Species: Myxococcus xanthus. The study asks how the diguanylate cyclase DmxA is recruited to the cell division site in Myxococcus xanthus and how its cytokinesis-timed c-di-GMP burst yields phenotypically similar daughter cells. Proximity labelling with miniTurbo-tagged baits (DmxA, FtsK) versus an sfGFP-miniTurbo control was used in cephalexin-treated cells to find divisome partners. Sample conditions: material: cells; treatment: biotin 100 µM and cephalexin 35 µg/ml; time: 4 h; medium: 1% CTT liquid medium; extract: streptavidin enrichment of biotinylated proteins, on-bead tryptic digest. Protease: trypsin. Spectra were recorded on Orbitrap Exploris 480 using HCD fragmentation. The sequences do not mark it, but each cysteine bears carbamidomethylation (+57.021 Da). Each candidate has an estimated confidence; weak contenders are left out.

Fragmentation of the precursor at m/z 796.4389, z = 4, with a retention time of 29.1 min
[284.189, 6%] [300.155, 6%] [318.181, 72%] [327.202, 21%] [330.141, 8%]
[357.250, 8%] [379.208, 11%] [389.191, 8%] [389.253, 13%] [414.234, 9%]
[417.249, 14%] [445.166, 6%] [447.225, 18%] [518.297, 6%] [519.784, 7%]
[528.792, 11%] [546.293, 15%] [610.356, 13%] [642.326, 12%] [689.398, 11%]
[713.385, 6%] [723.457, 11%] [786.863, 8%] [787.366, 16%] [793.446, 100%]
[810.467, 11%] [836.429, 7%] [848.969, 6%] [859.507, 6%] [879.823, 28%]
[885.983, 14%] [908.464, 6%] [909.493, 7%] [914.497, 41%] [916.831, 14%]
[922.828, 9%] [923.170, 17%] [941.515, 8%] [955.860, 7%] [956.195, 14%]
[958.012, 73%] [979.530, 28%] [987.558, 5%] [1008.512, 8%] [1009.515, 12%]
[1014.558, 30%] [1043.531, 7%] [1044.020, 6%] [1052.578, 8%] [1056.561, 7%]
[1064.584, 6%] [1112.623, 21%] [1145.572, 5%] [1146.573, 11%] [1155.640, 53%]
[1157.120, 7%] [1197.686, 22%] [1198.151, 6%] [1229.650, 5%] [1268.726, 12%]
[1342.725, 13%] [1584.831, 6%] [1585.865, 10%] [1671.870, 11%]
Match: VFAVEPTKSPVISGGQPGPHPIQGIGAGFIPK
Confidence in the match: 0.99
Modifications: none; Molecular formula: C148H232N38O40; Theoretical neutral mass: 3181.7288 Da; Backbone bonds with an ion: 16 of 31; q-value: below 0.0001; Protein: Cysteine synthase (BHS09_07775, A0AAE6FX75); Protein positions: 197-228; Order not fixed by the main ion series: V1-F2, P6-S9, G15-Q16, P17-H20, P21-I22, G24-I25, G26-F29, I30-K32
Annotated peaks: internal AVE at 300.155; b3 at 318.181; internal PTK at 327.202; internal SGGQ at 330.141; y3 at 357.250; internal PGPH at 389.191; a4 at 389.253; internal PTKS at 414.234; b4 at 417.249; internal FAVE at 447.225; a5 at 518.297; b10-H2O^2 at 519.784; b10^2 at 528.792; b5 at 546.293; internal PTKSPV at 610.356; y7 at 689.398; y16^2 at 793.446; y17-NH3^2 at 848.969; y9 at 859.507; y27^3 at 879.823; y18^2 at 885.983; y19^2 at 914.497; y28^3 at 922.828; y28^3 M+1 at 923.170; b9-H2O at 941.515; y29^3 at 955.860; y29^3 M+1 at 956.195; y20^2 at 958.012; y30^3 at 979.530; y10 at 987.558; y21^2 at 1014.558; b10 at 1056.561; y23^2 at 1112.623; b11 at 1155.640; y12 at 1197.686; b12 at 1268.726; y16 at 1585.865